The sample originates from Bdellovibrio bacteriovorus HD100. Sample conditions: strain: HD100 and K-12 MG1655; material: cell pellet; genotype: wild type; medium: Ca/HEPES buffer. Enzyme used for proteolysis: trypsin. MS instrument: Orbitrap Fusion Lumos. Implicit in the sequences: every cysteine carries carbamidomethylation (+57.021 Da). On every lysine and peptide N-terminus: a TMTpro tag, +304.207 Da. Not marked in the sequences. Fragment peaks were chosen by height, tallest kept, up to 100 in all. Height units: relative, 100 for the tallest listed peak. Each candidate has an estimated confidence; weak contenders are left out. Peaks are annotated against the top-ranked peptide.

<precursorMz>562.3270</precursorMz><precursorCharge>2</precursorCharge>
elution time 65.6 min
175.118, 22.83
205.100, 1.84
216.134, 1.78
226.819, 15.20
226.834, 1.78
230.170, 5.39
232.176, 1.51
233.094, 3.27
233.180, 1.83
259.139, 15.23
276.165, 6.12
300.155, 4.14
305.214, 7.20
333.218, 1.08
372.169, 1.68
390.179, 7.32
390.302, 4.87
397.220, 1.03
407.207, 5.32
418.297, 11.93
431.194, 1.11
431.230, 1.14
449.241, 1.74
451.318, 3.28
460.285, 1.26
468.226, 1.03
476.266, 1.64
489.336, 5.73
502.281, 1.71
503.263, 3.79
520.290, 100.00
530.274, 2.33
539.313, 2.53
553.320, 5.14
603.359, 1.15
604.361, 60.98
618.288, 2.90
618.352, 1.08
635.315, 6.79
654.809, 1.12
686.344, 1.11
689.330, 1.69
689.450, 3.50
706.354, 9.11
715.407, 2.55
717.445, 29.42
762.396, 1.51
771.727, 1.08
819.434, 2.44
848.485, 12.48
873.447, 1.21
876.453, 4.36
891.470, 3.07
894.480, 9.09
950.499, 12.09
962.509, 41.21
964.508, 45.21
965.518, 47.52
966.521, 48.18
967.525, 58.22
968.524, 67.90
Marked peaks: y1 at 175.12, y2 at 276.17, y3 at 407.21, y4 at 520.29, y5 at 635.32, y6 at 706.35, b1 at 418.30, b2 at 489.34, b3 at 604.36, b4 at 717.45, b5 at 848.49, y2-NH3 at 259.14, y3-NH3 at 390.18, y4-H2O at 502.28, y4-NH3 at 503.26, y5-NH3 at 618.29, y6-NH3 at 689.33, a1 at 390.30, a4 at 689.45, prec-H2O^2 at 553.32, internal MT-CO at 205.10, internal MT at 233.09, internal ADI at 300.16, internal ADIM at 431.19, tag ion at 305.21
Candidate: LADIMTR (confidence 0.99)
Theoretical neutral mass: 1122.6392 Da
Precursor error: +0.2 ppm
Matched intensity: 46%
Bonds covered: 6 of 6
Neutral mass: 1122.639 Da
Residues whose order the peaks leave open: none